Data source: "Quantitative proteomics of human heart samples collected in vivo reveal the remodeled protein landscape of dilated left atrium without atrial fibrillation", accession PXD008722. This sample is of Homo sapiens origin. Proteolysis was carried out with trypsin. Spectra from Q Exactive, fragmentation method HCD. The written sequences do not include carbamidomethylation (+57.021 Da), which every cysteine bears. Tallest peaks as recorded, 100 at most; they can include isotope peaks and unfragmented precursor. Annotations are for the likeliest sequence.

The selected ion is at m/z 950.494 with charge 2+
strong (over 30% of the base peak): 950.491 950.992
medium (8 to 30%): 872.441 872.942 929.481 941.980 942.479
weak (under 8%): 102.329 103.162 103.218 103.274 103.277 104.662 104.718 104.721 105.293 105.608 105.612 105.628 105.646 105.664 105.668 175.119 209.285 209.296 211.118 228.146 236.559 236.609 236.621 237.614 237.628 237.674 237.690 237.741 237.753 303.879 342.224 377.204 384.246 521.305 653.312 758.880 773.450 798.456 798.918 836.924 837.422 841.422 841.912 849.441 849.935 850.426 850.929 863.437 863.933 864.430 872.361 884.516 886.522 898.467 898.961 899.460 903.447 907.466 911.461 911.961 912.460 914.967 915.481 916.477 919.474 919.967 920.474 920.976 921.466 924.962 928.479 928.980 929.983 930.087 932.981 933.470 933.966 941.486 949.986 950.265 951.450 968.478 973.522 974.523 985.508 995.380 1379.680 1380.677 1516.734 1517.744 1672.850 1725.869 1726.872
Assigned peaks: 175.119 y1 +R, 915.481 y7, 1379.680 y11, 1516.734 y12 +H, 758.880 y12(2+), 1672.850 y13 +R, 836.924 y13(2+), 914.967 y14(2+) +R, 228.146 b2 +AR, 384.246 b3 +R, 521.305 b4 +H, 985.508 b8, 1725.869 b14, 863.437 b14(2+), 211.118 b2-NH3, 968.478 b8-NH3, 941.486 p-H2O(2+), 941.980 p-NH3(2+), 950.491 p(2+), 837.422 y13(2+) iso1, 863.933 b14(2+) iso1, 864.430 b14(2+) iso2, 916.477 y7 iso1, 942.479 p-NH3(2+) iso1, 950.992 p(2+) iso1, 1380.677 y11 iso1, 1517.744 y12 iso1, 1726.872 b14 iso1
Top hit: ARRHPHTEHVQQTFR
Reliability: 90%
Monoisotopic mass: 1898.9724 Da; Intensity explained: 73%; Backbone bonds with an ion: 6 of 14; Protein match: Heat shock protein beta-7 (HSPB7, Q9UBY9); Location: 151-165; Measured neutral mass: 1898.973 Da